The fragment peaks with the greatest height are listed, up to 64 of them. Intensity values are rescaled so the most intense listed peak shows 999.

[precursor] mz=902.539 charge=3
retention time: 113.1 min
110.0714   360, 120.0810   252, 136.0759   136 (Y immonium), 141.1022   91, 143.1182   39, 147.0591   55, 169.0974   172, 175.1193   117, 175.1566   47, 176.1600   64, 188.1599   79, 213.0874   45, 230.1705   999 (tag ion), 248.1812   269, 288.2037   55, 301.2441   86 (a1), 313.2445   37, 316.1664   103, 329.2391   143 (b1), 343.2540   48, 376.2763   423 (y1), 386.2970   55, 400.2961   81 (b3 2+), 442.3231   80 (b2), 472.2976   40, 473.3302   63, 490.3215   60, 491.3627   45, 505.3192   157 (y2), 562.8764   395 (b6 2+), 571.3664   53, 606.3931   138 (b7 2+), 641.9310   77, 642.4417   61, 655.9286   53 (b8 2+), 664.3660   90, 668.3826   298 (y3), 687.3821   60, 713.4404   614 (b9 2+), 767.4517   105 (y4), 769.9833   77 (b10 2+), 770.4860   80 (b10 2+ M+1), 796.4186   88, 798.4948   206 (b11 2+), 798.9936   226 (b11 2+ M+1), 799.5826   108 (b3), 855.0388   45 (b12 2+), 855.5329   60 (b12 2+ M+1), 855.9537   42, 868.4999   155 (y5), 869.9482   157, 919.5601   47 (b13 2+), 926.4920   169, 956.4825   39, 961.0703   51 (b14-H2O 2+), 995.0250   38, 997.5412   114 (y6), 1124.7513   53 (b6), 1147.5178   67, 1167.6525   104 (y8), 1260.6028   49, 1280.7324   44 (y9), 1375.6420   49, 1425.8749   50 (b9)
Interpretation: [+229.1629]-VLK[+229.1629]PLDSVDLGLETVYEK[+229.1629] - near certain
PTMs: a TMT 6/10/11-plex tag on the N-terminus, a TMT 6/10/11-plex tag on K3 and a TMT 6/10/11-plex tag on K18
Elemental formula: C116[13C]12H212N23[15N]3O36
Monoisotopic mass: 2704.5871 Da
Backbone bonds with an ion: 15 of 17
Taxon: Homo sapiens

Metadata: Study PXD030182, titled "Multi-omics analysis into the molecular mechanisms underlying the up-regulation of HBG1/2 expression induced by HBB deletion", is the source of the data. Sample from Homo sapiens. Sample details: strain: HUDEP2; material: cells; mixed conditions: wild type and HBB knockout. Protein cleavage by trypsin. The fragmentation method was HCD, and the measurements were made on LTQ Orbitrap.